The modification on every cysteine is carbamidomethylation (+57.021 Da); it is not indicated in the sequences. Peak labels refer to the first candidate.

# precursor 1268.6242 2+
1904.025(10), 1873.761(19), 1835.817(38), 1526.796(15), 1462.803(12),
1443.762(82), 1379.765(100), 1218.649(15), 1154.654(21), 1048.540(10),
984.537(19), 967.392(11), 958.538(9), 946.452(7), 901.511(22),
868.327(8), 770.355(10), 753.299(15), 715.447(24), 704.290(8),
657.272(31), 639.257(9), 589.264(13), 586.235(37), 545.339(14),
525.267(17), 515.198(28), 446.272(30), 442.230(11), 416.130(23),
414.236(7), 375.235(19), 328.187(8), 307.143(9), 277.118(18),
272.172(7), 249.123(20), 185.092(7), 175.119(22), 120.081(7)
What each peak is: y14-CH4SO 1379.77; y14 1443.76; y4 446.27; y7 715.45; y9 901.51; y1 175.12; y12-CH4SO 1154.65; a2 249.12; y3 375.24; b2 277.12; y12 1218.65; y15-CH4SO 1526.80; y5 545.34; internal PSSGLM(ox) 589.26; internal PSSGL 442.23; y10 1048.54; imm F 120.08; b9 946.45
Match: EFIDPSSGLM(ox)PQGLM(ox)GEGLVASIR
Confidence: strong, 90%
Alternatives: none close
Calculated mass: 2535.2349 Da
Bond coverage: 11 of 23
Measured neutral mass: 2535.234 Da

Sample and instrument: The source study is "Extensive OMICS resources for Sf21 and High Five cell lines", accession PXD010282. The study covers Spodoptera frugiperda and Trichoplusia ni. Experimental condition: strain: Sf21; material: cells; extract: tryptic peptides, high pH reversed-phase prefractionated; method: MaxQuant Andromeda peak list, HCD FTMS. The protease here was trypsin. Charge deconvolution was applied to those fragments whose charge was readable.